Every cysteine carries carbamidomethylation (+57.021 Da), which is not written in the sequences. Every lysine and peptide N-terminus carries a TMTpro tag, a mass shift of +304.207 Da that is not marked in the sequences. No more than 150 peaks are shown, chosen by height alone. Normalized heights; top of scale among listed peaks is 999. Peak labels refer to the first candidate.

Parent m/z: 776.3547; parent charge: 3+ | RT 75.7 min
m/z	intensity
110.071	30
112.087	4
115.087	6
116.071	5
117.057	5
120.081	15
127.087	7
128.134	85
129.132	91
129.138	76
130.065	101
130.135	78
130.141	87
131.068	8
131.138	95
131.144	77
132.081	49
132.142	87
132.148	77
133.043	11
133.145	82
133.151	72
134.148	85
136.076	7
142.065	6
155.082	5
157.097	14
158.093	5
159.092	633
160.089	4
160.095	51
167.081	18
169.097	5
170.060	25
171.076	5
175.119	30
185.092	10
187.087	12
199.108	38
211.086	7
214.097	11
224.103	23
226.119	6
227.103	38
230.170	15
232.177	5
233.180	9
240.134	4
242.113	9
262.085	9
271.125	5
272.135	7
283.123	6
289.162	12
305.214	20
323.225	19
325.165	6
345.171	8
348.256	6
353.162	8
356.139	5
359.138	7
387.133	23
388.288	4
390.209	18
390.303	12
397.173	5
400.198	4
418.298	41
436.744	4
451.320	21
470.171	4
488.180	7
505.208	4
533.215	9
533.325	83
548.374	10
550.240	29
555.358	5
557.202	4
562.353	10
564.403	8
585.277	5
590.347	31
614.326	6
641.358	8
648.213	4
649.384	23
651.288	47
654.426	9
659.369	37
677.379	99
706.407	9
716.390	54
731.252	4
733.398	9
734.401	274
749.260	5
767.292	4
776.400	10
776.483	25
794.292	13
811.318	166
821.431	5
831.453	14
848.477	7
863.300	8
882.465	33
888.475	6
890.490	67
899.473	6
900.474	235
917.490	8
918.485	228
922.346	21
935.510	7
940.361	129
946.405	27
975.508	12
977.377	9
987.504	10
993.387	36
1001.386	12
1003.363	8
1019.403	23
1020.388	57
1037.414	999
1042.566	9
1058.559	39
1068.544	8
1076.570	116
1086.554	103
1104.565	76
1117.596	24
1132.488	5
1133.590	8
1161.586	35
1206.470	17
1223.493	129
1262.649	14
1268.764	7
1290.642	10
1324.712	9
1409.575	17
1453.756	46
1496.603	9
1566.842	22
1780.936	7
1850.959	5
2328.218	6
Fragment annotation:
y1 +R 175.119
y2 +N 289.162
y3 +T 390.209
y4 +C 550.240
y5 +T 651.288
y6 +C 811.318
y7 +E 940.361
y8 +P 1037.414
y9 +W 1223.493
y10 +W 1409.575
y11 +S 1496.603
b1 +L 418.298
b2 +N[Deamidated] 533.325
b3 +G 590.347
b4 +S 677.379
b5 +G 734.401
b6 +P 831.453
b7 +S 918.485
b8 +W 1104.565
b9 +W 1290.642
y1-NH3 158.093
y2-NH3 272.135
y4-NH3 533.215
y6-NH3 794.292
y7-H2O 922.346
y8-H2O 1019.403
y8-NH3 1020.388
y9-NH3 1206.470
b4-H2O 659.369
b5-H2O 716.390
b7-H2O 900.474
b8-H2O 1086.554
a1 390.303
a3 562.353
a4 649.384
a5 706.407
a7 890.490
a8 1076.570
a9 1262.649
GP-CO internal 127.087
GP internal 155.082
PS-CO internal 157.097
PS-H2O internal 167.081
PS internal 185.092
PE-CO internal 199.108
SGP-H2O internal 224.103
PE internal 227.103
SGP internal 242.113
CT internal 262.085
PEC internal 387.133
PECT internal 488.180
PECTC internal 648.213
PECTCT internal 749.260
imm R-NH3 112.087
imm C(cam) 133.043
imm W 159.092
cleaved tag 305.214
reporter 128.134
reporter 129.132
reporter 129.138
reporter 130.135
reporter 130.141
reporter 131.138
reporter 131.144
reporter 132.142
reporter 132.148
reporter 133.145
reporter 133.151
reporter 134.148
imm W isotope 160.095
Putative IDs:
#1 LN[Deamidated]GSGPSWWPECTCTNR (very strong, 99%)
Modifications: deamidation on N2
Molecular formula: C93[13C]7H148N26[15N]2O32S2
Mass error: -0.4 ppm
Backbone bonds with an ion: 16 of 16
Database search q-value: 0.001
Protein's organism: Rattus norvegicus
Residues the ladder does not order: none

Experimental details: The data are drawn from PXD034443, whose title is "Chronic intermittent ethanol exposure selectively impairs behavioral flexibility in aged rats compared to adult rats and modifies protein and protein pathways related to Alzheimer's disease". Derived from Rattus norvegicus. Protein cleavage by trypsin. These spectra were measured on Q Exactive HF.